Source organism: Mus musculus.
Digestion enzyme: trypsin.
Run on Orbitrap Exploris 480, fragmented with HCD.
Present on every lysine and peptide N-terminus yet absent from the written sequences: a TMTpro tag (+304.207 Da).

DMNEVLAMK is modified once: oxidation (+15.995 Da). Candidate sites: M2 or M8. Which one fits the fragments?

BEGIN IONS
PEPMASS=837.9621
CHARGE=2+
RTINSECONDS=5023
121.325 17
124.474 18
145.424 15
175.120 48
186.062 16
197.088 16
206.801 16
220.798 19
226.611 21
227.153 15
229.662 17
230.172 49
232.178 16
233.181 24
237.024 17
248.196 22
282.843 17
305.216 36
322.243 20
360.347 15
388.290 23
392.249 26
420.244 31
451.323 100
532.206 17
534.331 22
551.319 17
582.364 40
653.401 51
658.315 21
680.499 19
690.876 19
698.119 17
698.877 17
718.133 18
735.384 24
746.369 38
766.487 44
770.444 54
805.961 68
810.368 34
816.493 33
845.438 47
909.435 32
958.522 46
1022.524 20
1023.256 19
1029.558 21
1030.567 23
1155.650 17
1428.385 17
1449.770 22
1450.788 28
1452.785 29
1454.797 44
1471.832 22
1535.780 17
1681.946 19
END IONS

Take y2 at 582.364, y3 at 653.401 and y4 at 766.487: this evidence fits M2 and not M8. Site = M2; peptide = DM[Oxidation]NEVLAMK.

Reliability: high, 99%
Matched peaks: y1 (451.323) | precursor-CH4SO++ (805.961) | y3 (653.401) | b5-CH4SO (845.438) | b6-CH4SO (958.522) | y4 (766.487) | y2 (582.364) | b4-CH4SO (746.369) | cleaved tag (305.216) | b4 (810.368) | b5 (909.435) | b1 (420.244) | a1 (392.249) | b7-CH4SO M+1 (1030.567) | b7-CH4SO (1029.558) | b6 (1022.524)